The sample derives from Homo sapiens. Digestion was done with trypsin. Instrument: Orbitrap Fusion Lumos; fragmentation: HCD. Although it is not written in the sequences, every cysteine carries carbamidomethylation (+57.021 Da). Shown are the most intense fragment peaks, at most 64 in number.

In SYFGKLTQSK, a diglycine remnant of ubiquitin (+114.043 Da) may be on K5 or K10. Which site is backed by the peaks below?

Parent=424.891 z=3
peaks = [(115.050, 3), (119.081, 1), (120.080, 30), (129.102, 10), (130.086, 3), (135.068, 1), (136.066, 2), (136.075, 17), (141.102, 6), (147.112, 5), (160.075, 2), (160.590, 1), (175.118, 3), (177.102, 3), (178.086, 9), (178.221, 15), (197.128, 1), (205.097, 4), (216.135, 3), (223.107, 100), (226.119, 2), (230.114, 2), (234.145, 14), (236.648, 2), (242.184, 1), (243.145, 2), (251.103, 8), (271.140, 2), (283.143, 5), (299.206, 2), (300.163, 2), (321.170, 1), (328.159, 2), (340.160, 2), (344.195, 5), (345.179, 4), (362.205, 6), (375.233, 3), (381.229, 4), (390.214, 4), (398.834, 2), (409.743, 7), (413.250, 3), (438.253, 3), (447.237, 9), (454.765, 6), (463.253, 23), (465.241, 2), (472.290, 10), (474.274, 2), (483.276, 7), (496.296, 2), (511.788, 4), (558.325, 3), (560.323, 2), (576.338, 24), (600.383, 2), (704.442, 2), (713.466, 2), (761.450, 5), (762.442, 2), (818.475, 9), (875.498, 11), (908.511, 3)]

Placement on K5 fits y2 at 234.145, y4 at 463.253 and y5 at 576.338; placement on K10 does not. The peptide is SYFGK[GG]LTQSK; the site is K5.

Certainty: near certain
Labelled peaks:
147.112	y1 +K
234.145	y2 +S
362.205	y3 +Q
463.253	y4 +T
576.338	y5 +L
818.475	y6 +K[GG]
409.743	y6 2+
875.498	y7 +G
438.253	y7 2+
511.788	y8 2+ +F
251.103	b2 +SY
129.102	y1-H2O
130.086	y1-NH3
216.135	y2-H2O
344.195	y3-H2O
345.179	y3-NH3
558.325	y5-H2O
340.160	b5-H2O 2+
447.237	b7-H2O 2+
223.107	a2
177.102	internal FG-CO
205.097	internal FG
230.114	internal TQ
413.250	internal GK[GG]L
560.323	internal FGK[GG]L
120.080	F immonium
136.075	Y immonium